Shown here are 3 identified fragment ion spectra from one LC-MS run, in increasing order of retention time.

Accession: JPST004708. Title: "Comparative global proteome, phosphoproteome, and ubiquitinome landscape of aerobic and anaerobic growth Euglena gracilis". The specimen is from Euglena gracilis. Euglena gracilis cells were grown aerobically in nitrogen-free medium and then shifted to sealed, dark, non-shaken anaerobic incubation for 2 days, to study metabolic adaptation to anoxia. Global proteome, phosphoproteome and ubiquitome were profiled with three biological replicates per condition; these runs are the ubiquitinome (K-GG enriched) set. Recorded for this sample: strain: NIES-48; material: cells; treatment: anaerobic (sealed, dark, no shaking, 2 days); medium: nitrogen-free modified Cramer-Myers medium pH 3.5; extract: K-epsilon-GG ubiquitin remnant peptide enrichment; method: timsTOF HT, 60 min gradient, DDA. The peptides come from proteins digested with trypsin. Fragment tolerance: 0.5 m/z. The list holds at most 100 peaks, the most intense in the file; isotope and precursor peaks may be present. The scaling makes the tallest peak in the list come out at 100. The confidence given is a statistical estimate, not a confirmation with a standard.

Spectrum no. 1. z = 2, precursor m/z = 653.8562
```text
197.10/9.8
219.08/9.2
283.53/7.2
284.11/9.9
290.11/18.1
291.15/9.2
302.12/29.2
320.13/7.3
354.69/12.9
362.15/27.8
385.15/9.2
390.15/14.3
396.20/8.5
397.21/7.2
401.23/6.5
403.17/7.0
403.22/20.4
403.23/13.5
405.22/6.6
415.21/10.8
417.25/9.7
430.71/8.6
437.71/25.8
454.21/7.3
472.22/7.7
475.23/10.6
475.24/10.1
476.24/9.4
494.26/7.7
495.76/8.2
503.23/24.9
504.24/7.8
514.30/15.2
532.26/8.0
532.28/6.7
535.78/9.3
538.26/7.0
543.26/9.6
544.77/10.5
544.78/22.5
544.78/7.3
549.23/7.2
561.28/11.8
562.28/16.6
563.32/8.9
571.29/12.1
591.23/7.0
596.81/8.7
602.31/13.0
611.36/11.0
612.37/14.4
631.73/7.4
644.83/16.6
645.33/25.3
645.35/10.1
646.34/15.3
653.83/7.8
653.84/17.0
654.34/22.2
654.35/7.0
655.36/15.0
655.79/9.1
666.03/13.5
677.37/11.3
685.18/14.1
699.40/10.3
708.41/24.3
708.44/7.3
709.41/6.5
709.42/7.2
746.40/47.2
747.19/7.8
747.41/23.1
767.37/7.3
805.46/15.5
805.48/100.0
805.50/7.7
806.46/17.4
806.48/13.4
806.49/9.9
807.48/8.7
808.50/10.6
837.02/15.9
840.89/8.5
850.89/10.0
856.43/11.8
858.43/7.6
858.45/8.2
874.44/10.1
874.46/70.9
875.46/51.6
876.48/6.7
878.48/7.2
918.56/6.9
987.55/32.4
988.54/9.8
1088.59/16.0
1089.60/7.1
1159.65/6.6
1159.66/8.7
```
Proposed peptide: FATIQTK[GG]IDR (confident)
Mass error: -4.8 ppm; Source protein: Elongation factor 1-alpha (TEF, P14963); Location: 360-369; Observed mass: 1305.698 Da
Identified fragments: 290.11 -> y2; 403.22 -> y3; 746.40 -> y5; 874.46 -> y6; 437.71 -> y6(2+); 987.55 -> y7; 494.26 -> y7(2+); 1088.59 -> y8; 544.78 -> y8(2+); 1159.66 -> y9; 219.08 -> b2; 320.13 -> b3; 561.28 -> b5; 856.43 -> y6-H2O; 302.12 -> b3-H2O; 415.21 -> b4-H2O; 543.26 -> b5-H2O; 405.22 -> a4; 644.83 -> precursor-H2O(2+); 988.54 -> y7 13C; 1089.60 -> y8 13C

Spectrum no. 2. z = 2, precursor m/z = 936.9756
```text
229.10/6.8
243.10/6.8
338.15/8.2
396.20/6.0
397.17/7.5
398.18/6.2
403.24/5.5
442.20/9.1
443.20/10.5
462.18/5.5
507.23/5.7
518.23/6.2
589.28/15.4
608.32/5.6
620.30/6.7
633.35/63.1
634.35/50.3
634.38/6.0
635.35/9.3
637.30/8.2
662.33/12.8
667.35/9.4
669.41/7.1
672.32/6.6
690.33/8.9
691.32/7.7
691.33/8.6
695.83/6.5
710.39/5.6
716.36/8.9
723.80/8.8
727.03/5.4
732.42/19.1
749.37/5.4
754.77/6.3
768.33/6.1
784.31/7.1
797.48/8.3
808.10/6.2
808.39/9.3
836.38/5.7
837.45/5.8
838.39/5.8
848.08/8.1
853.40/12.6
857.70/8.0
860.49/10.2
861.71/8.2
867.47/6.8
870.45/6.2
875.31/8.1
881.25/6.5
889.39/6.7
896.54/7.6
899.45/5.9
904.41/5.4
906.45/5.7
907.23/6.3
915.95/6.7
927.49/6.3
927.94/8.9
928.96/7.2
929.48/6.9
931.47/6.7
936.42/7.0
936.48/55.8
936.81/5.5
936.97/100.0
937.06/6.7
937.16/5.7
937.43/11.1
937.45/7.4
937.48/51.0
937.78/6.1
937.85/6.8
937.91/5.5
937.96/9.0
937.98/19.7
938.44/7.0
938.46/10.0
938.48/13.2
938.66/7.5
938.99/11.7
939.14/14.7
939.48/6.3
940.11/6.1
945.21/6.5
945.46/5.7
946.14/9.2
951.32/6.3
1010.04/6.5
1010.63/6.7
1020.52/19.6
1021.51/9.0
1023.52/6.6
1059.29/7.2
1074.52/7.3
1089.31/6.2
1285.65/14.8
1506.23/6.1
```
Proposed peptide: AGELAFTYC[Carbamidomethyl]QVPVVYR (confident)
Mass error: +6.7 ppm; Source protein: Beta-1,3-glucan phosphorylase (P1, A0A8D4WWT7); Location: 1083-1098; Observed mass: 1871.937 Da
Identified fragments: 338.15 -> y2; 633.35 -> y5; 732.42 -> y6; 860.49 -> y7; 1020.52 -> y8; 716.36 -> y11(2+); 808.39 -> y13(2+); 442.20 -> b5; 589.28 -> b6; 690.33 -> b7; 853.40 -> b8; 672.32 -> b7-H2O; 662.33 -> a7; 927.94 -> precursor-H2O(2+); 1021.51 -> y8 13C

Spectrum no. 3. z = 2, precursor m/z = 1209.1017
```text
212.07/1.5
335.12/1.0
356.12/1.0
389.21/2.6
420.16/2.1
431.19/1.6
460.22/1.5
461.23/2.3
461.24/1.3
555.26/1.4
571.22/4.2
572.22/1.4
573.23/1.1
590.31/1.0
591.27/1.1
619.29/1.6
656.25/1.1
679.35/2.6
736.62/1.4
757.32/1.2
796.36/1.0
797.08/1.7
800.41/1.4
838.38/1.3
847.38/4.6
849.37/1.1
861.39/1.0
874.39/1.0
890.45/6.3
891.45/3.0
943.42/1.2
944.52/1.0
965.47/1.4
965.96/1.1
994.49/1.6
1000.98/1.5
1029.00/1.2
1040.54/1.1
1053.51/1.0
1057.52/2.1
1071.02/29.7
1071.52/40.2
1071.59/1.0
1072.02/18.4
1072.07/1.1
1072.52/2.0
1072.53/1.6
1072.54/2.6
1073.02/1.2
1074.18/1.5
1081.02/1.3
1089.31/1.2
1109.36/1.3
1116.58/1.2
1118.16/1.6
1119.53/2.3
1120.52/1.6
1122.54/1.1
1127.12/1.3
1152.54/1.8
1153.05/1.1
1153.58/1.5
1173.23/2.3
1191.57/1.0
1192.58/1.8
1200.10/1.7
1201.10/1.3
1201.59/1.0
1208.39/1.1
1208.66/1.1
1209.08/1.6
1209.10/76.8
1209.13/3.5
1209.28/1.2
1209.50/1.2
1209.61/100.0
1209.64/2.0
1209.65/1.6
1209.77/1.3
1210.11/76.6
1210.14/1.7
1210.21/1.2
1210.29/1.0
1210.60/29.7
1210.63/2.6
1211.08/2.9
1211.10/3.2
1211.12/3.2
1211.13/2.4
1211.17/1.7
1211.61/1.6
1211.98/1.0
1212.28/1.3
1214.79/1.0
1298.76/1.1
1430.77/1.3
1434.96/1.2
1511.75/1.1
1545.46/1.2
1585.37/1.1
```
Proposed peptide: LYPGGPFDPLGLANDPDAFAELK (confident)
Mass error: -2.6 ppm; Source protein: Chlorophyll a/b binding protein (LHCPII, Q39726); Location: 293-315; Observed mass: 2416.189 Da
Identified fragments: 389.21 -> y3; 890.45 -> y8; 1119.53 -> y10; 965.47 -> y18(2+); 1071.52 -> y21(2+); 431.19 -> b4; 847.38 -> b8; 1057.52 -> b10; 1298.76 -> b13; 590.31 -> y5-NH3; 356.12 -> b3-H2O; 891.45 -> y8 13C; 1120.52 -> y10 13C